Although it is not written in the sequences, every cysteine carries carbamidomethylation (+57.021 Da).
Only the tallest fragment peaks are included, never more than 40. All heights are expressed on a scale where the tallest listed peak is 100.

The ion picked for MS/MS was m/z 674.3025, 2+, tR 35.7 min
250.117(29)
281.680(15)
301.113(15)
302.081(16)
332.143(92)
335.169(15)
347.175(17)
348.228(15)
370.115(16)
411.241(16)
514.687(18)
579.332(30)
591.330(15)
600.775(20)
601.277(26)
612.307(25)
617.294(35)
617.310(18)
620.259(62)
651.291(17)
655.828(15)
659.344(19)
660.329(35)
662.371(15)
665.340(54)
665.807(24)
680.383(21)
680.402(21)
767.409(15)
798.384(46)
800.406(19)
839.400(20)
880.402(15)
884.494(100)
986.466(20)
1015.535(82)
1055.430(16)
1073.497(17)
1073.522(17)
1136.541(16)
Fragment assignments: 600.775 = y9++, 601.277 = y9++ M+1, 612.307 = y5, 665.807 = precursor-NH3++, 798.384 = y6, 1055.430 = b8-H2O
Leading candidate: FSEWWHEAQK (0.90)
Mods: none
Monoisotopic mass: 1346.6044 Da
Error: -10.3 ppm
Explained intensity: 14%
Cleavages seen: 3 of 9
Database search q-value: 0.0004
Neutral mass: 1346.590 Da
Order not shown by the fragments: S2-W4, H6-K10

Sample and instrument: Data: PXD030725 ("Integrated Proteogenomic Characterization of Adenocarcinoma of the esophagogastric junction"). The specimen is from Homo sapiens. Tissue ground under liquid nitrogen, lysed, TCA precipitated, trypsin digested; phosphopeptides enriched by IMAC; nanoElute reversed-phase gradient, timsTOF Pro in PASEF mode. Recorded for this sample: material: esophagogastric junction tissue. Protein digestion was performed with trypsin.